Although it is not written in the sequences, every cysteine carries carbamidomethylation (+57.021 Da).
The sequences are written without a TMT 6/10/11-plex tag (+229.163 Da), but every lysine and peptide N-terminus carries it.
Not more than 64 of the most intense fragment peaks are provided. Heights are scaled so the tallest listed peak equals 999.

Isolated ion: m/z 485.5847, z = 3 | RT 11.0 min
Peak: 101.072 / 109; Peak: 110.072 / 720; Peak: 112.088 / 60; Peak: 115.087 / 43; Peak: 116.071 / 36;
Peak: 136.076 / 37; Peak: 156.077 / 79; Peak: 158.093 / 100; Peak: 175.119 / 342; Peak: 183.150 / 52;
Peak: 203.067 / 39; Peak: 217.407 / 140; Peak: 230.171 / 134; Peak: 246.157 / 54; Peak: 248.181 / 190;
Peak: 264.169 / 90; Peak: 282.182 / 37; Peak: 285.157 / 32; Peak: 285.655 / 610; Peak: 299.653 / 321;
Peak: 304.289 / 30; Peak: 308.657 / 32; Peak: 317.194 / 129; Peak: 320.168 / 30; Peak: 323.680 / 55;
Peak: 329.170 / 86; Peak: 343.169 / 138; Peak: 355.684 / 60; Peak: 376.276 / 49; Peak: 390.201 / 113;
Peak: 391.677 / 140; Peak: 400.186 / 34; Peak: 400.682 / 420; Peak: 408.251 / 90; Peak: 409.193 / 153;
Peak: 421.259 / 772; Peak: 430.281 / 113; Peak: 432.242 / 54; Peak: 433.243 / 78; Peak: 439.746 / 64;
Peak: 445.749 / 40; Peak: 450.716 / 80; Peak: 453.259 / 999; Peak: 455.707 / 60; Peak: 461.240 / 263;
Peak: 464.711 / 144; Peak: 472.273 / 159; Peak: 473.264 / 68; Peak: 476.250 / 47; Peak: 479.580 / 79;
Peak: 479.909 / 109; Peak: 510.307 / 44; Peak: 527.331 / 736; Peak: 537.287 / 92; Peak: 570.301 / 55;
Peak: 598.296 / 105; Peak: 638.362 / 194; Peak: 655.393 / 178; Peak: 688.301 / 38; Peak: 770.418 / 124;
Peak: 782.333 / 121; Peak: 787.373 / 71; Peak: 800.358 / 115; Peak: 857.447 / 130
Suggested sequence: CAHSDQPLAAR
Conf.: secure, 99%
Precursor mass error: +1.6 ppm; Share of listed intensity explained: 55%; Backbone bonds with an ion: 10 of 10; Observed mass: 1453.732 Da
What each peak is: 101.072 Q immonium, 110.072 H immonium, 112.088 R-17 immonium, 158.093 y1-17, 175.119 y1, 203.067 internal-SD, 230.171 tag ion, 246.157 y2, 264.169 y5^2, 282.182 internal-PLA, 299.653 b3^2, 317.194 y3, 343.169 b4^2, 390.201 b1, 391.677 b5-18^2, 400.682 b5^2, 430.281 y4, 433.243 a2, 455.707 b6-18^2, 461.240 b2, 464.711 b6^2, 479.580 precursor-18^3, 479.909 precursor-17^3, 510.307 y5-17, 527.331 y5, 570.301 a3, 598.296 b3, 638.362 y6-17, 655.393 y6, 770.418 y7, 800.358 b5, 857.447 y8

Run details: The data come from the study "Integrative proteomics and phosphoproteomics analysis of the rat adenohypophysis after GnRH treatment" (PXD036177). The sample analysed here came from Rattus norvegicus. Experimental condition: material: adenohypophysis; multiplexed conditions: negative control and GnRH (gonadorelin) treated. Peptides were generated by digestion with trypsin. Instrument = Q Exactive HF; fragmentation = HCD.